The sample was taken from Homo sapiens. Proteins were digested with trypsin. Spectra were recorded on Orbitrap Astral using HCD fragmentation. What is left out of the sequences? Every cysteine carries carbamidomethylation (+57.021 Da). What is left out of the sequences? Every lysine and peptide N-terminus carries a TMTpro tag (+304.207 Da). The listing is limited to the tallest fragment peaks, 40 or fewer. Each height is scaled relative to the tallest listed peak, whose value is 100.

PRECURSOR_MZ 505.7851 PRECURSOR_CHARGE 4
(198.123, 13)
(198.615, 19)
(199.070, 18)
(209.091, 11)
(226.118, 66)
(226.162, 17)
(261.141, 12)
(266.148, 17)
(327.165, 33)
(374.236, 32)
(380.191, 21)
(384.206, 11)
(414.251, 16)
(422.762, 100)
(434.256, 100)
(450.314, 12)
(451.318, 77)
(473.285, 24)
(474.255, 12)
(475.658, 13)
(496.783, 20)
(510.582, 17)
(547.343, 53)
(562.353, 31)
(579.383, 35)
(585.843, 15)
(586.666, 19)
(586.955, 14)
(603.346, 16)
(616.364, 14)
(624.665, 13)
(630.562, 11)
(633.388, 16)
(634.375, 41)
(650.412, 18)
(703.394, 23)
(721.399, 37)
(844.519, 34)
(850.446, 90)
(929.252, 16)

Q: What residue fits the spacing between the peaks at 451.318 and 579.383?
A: The interval measures 128.065 and matches glutamine (Q), residue mass 128.059.

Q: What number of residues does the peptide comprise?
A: 13 residues in total.

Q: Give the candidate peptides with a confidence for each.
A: ELSSEPQTPPAQK - firm

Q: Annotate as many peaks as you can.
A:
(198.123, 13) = PQ-CO internal
(198.615, 19) = unknown
(199.070, 18) = unknown
(209.091, 11) = unknown
(226.118, 66) = PQ internal
(226.162, 17) = y1++
(261.141, 12) = unknown
(266.148, 17) = PPA internal
(327.165, 33) = PQT internal
(374.236, 32) = y4++
(380.191, 21) = unknown
(384.206, 11) = unknown
(414.251, 16) = y5-NH3++
(422.762, 100) = y5++
(434.256, 100) = b1+
(450.314, 12) = unknown
(451.318, 77) = y1+
(473.285, 24) = y6++
(474.255, 12) = unknown
(475.658, 13) = unknown
(496.783, 20) = unknown
(510.582, 17) = unknown
(547.343, 53) = b2+
(562.353, 31) = y2-NH3+
(579.383, 35) = y2+
(585.843, 15) = y8++
(586.666, 19) = unknown
(586.955, 14) = unknown
(603.346, 16) = unknown
(616.364, 14) = b3-H2O+
(624.665, 13) = unknown
(630.562, 11) = unknown
(633.388, 16) = y3-NH3+
(634.375, 41) = b3+
(650.412, 18) = y3+
(703.394, 23) = b4-H2O+
(721.399, 37) = b4+
(844.519, 34) = y5+
(850.446, 90) = b5+
(929.252, 16) = unknown